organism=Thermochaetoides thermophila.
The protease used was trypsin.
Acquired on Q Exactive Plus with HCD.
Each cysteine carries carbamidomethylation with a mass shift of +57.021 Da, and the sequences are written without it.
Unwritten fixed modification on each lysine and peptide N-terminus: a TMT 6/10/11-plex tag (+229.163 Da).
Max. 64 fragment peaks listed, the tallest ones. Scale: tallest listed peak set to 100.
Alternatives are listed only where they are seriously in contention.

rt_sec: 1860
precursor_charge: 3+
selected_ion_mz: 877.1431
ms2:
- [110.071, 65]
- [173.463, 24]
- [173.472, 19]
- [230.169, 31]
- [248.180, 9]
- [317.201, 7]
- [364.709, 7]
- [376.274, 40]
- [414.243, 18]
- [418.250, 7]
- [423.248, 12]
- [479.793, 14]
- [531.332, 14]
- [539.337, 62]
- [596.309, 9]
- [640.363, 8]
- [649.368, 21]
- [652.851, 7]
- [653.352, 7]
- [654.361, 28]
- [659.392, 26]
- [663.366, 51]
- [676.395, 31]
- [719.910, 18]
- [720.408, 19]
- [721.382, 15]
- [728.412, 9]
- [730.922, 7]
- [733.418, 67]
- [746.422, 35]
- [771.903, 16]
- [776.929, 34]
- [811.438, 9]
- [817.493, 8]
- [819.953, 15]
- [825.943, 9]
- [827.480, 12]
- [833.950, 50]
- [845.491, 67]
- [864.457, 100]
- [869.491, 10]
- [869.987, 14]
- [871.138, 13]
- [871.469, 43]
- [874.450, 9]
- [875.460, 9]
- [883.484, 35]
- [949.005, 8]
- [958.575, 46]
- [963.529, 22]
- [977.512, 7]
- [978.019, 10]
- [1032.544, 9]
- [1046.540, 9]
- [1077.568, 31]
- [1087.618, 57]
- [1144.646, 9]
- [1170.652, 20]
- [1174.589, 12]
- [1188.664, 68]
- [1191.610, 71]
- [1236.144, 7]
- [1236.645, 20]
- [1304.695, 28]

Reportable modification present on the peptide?
No, none.

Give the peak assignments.
y1 376.274
y2 539.337
y3 676.395
y4 733.418
y5 864.457
y6 963.529
y7 1077.568
y8 1191.610
y8++ 596.309
y9 1304.695
y9++ 652.851
y10++ 721.382
y11++ 771.903
b1 317.201
b2 418.250
b3 531.332
b4 659.392
b5 746.422
b6 845.491
b7 958.575
b8 1087.618
b9 1188.664
b10++ 663.366
b11++ 719.910
b12++ 776.929
b13++ 833.950
b14++ 883.484
b15++ 949.005
b16++ 977.512
y8-NH3 1174.589
b5-H2O 728.412
b6-H2O 827.480
b9-H2O 1170.652
b10-H2O++ 654.361
a6 817.493
precursor-H2O+++ 871.138
precursor-NH3+++ 871.469
immonium H 110.071
tag ion 230.169
y9++ iso1 653.352
b11++ iso1 720.408
b16++ iso1 978.019

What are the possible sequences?
STLQSVIETHINNVMGHYK
Conf.: secure, 99%

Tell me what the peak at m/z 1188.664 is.
Peak at m/z 1188.664, assigned b9: the first 9 residues (STLQSVIET), charge 1+.

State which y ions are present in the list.
y1, y2, y3, y4, y5, y6, y7, y8, y9, y10 and y11.